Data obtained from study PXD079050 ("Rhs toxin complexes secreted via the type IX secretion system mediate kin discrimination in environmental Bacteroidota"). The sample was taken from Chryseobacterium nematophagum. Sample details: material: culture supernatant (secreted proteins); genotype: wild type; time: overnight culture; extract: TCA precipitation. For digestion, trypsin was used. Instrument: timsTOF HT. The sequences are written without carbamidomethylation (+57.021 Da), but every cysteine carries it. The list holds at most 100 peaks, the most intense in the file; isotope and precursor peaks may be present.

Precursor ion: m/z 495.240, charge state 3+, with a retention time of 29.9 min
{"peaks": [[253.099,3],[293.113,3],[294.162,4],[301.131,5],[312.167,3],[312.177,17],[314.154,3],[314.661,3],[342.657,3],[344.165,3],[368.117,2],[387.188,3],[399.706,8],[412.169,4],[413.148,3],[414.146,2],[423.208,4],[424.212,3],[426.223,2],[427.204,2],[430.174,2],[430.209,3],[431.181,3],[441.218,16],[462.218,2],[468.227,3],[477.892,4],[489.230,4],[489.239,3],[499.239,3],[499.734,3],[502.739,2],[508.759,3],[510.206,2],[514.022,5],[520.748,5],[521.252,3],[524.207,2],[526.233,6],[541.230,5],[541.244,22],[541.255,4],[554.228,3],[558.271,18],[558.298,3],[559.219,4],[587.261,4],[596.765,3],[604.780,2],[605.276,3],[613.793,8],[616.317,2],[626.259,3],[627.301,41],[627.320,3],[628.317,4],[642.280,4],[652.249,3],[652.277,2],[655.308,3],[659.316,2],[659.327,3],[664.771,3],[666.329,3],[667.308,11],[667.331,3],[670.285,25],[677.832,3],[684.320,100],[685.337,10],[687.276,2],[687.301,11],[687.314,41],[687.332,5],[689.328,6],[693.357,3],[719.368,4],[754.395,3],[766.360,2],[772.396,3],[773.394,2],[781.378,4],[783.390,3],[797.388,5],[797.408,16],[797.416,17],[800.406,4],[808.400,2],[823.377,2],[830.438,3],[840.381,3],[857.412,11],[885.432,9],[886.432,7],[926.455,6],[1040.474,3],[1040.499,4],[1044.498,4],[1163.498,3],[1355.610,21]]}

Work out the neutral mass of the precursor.
That works out to 1482.698 Da: (m/z − 1.00728) × 3.

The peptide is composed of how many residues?
11 residues long.

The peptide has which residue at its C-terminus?
That is arginine (R).

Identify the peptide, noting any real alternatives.
KEWNELGWEHR
Certainty: 99%

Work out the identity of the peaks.
- 301.131: int WN
- 312.177: y2+
- 314.154: y4++
- 344.165: b5++
- 423.208: y3-H2O+
- 426.223: b3-H2O+
- 427.204: b3-NH3+
- 430.174: int EWN
- 441.218: y3+
- 489.239: precursor-H2O+++
- 520.748: y8++
- 521.252: y8++ 13C
- 541.244: b4-NH3+
- 558.271: b4+
- 559.219: int EWNE
- 604.780: y9-H2O++
- 605.276: y9-NH3++
- 613.793: y9++
- 627.301: y4+
- 655.308: b10++
- 659.316: a5+
- 667.308: y5-NH3+
- 670.285: b5-NH3+
- 684.320: y5+
- 687.314: b5+
- 772.396: a6+
- 773.394: a6+ 13C
- 797.408: y6+
- 800.406: b6+
- 840.381: b7-NH3+
- 857.412: b7+
- 926.455: y7+
- 1040.499: y8+
- 1355.610: y10+